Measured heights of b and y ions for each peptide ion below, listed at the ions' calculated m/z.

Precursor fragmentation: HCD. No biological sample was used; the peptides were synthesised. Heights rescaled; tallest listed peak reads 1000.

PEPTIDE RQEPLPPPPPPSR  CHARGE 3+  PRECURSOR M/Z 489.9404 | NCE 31
175.1190 / 1000 = y1;
262.1510 / 74 = y2;
277.1583 / 87 = y5^2;
285.1670 / 47 = b2;
312.6768 / 6 = b5^2;
325.6847 / 134 = y6^2;
361.2032 / 42 = b6^2;
374.2110 / 156 = y7^2;
414.2096 / 194 = b3;
422.7374 / 60 = y8^2;
456.2565 / 90 = y4;
511.2623 / 80 = b4;
553.3093 / 160 = y5;
555.3087 / 12 = b10^2;
624.3464 / 557 = b5;
650.3621 / 314 = y6;
721.3992 / 17 = b6;
747.4148 / 150 = y7;
844.4676 / 16 = y8

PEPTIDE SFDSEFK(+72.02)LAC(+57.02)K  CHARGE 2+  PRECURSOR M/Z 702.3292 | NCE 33
147.1128 / 594 = y1;
235.1077 / 1000 = b2;
307.1435 / 43 = y2;
350.1347 / 501 = b3;
437.1667 / 123 = b4;
566.2093 / 42 = b5;
713.2777 / 41 = b6;
967.4917 / 49 = y7

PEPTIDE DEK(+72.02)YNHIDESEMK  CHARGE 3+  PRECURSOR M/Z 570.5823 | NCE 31
147.1128 / 821 = y1;
245.0768 / 455 = b2;
278.1533 / 1000 = y2;
407.1959 / 100 = y3;
430.1827 / 89 = b6^2;
445.1929 / 396 = b3;
486.7247 / 56 = b7^2;
494.2279 / 179 = y4;
494.7238 / 242 = y8^2;
551.7453 / 250 = y9^2;
608.2562 / 18 = b4;
623.2705 / 166 = y5;
633.2770 / 538 = y10^2;
733.3350 / 898 = y11^2;
738.2974 / 549 = y6;
797.8563 / 51 = y12^2;
851.3815 / 330 = y7;
972.4421 / 44 = b7;
988.4404 / 230 = y8;
1102.4834 / 92 = y9

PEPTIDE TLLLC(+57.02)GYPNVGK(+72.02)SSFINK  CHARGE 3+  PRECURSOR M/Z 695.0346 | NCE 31
147.1128 / 158 = y1;
215.1390 / 172 = b2;
261.1557 / 140 = y2;
261.1577 / 140 = y4^2;
328.2231 / 76 = b3;
348.1898 / 17 = y6^2;
374.2398 / 44 = y3;
441.3072 / 7 = b4;
476.7585 / 4 = y8^2;
521.3082 / 20 = y4;
526.2928 / 7 = y9^2;
583.3142 / 45 = y10^2;
608.3402 / 36 = y5;
631.8406 / 17 = y11^2;
694.8658 / 14 = b12^2;
695.3723 / 1000 = y6;
781.8978 / 9 = b14^2;
855.4320 / 17 = b15^2;
895.4883 / 30 = y7;
911.9741 / 5 = b16^2;
934.9824 / 25 = y16^2;
952.5098 / 118 = y8;
1051.5782 / 32 = y9;
1165.6212 / 4 = y10;
1188.6082 / 8 = b11;
1262.6740 / 50 = y11;
1482.7587 / 2 = y13

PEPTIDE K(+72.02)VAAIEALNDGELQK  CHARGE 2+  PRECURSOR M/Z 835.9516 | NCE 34
147.1128 / 595 = y1;
300.1918 / 515 = b2;
371.2289 / 1000 = b3;
442.2660 / 354 = b4;
574.3195 / 454 = y5;
803.3893 / 344 = y7;
916.4734 / 262 = y8;
1116.5531 / 315 = y10

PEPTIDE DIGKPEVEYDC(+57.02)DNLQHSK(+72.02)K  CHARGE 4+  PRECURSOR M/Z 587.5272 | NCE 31
147.1128 / 1000 = y1;
347.2289 / 234 = y2;
350.1928 / 34 = y5^2;
414.2347 / 32 = b4;
463.7563 / 36 = y7^2;
511.2875 / 77 = b5;
571.3198 / 330 = y4;
653.7846 / 16 = b11^2;
699.3784 / 136 = y5;
739.3985 / 68 = b7;
804.8516 / 110 = y12^2;
812.4625 / 146 = y6;
824.8616 / 356 = b14^2;
868.4411 / 70 = b8;
926.5054 / 12 = y7;
1041.5323 / 13 = y8